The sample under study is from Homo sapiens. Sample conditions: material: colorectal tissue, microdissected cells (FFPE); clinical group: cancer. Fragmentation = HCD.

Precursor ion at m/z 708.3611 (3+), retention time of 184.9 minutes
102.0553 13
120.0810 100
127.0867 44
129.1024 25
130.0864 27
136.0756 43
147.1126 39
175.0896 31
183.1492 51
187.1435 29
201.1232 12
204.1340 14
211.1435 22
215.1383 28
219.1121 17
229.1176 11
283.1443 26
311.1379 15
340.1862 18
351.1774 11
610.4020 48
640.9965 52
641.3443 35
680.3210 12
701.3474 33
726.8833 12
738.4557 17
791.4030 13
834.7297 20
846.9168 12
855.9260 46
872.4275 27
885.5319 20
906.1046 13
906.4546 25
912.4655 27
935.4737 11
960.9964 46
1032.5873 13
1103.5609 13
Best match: AMPLEEGDTFFFQPRPLK [very strong, 99%]
Chemical formula: C99H147N23O27S | Monoisotopic mass: 2122.0557 Da | Precursor error: +2.7 ppm | Matched intensity: 59% | Bonds covered: 10 of 17 | From protein: Splicing factor 3B subunit 3 (SF3B3, Q15393) | Location: 376-393 | Taxon: Homo sapiens | Observed mass: 2122.061 Da
Assignments:
| m/z | ion |
|---|---|
| 120.0810 | immonium F |
| 640.9965 | y16^3 |
| 183.1492 | int PL-CO |
| 610.4020 | y5 |
| 855.9260 | y14^2 |
| 960.9964 | y16^2 |
| 147.1126 | y1 |
| 175.0896 | a2 |
| 130.0864 | y1-NH3 |
| 912.4655 | y15^2 |
| 129.1024 | y1-H2O |
| 211.1435 | int PL |
| 885.5319 | y7 |
| 340.1862 | int PLE |
| 738.4557 | y6 |
| 102.0553 | immonium E |
| 1032.5873 | y8 |
| 791.4030 | y13^2 |
| 726.8833 | y12^2 |
| 846.9168 | y14-H2O^2 |